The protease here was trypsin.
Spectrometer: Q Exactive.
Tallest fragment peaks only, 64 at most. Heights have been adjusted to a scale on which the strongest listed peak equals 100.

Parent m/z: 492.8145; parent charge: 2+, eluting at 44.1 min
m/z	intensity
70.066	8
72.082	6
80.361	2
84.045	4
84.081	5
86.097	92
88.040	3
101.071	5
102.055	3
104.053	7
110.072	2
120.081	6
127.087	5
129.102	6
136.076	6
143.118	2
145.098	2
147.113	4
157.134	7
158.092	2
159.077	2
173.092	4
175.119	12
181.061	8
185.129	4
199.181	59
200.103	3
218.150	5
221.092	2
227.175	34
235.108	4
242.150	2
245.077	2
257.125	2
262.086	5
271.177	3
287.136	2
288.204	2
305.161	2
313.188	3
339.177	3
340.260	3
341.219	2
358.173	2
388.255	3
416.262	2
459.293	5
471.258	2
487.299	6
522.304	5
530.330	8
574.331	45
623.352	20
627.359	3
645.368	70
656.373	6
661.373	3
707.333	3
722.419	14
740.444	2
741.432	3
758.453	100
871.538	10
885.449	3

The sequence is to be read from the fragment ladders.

Precursor m/z 492.8145 at 2+ works out to 983.614 Da neutral mass.

We read the y series from the C-terminus, starting from water plus a proton (19.018):
y1 175.119: +156.101 = R
y2 288.204: +113.085 = L/I
y3 416.262: +128.058 = Q
y4 487.299: +71.037 = A
y5 574.331: +87.032 = S
y6 645.368: +71.037 = A
y7 758.453: +113.085 = L/I
y8 871.538: +113.085 = L/I
Between the last y ion and the whole peptide (MH+): 113.08 = L/I

b ions: N-terminus first, starting mass one proton (1.007):
b2 227.175: +226.168 = a mass that would fit L/I + L/I
b3 340.260: +113.085 = L/I

The match is the peptide LLLASAQIR. Its calculated mass is 983.613 Da. These steps cannot tell L from I.

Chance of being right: 99%
Peak annotations:
* 175.119 = y1
* 288.204 = y2
* 416.262 = y3
* 487.299 = y4
* 574.331 = y5
* 645.368 = y6
* 758.453 = y7
* 871.538 = y8
* 227.175 = b2
* 340.260 = b3
* 158.092 = y1-NH3
* 271.177 = y2-NH3
* 627.359 = y6-H2O
* 740.444 = y7-H2O
* 741.432 = y7-NH3
* 199.181 = a2
* 157.134 = internal LA-CO
* 159.077 = internal AS
* 185.129 = internal LA
* 200.103 = internal AQ
* 242.150 = internal QI
* 287.136 = internal SAQ
* 313.188 = internal AQI
* 358.173 = internal ASAQ
* 84.045 = imm(Q-NH3)
* 86.097 = imm(L/I)
* 101.071 = imm(Q)
Likely also present: TAQQAADEMAAGLAK, charge 3, m/z 492.58; its peaks: y1 147.113, b2 173.092, y2 218.150, y4 388.255, y5 459.293, y6 530.330, y7 661.373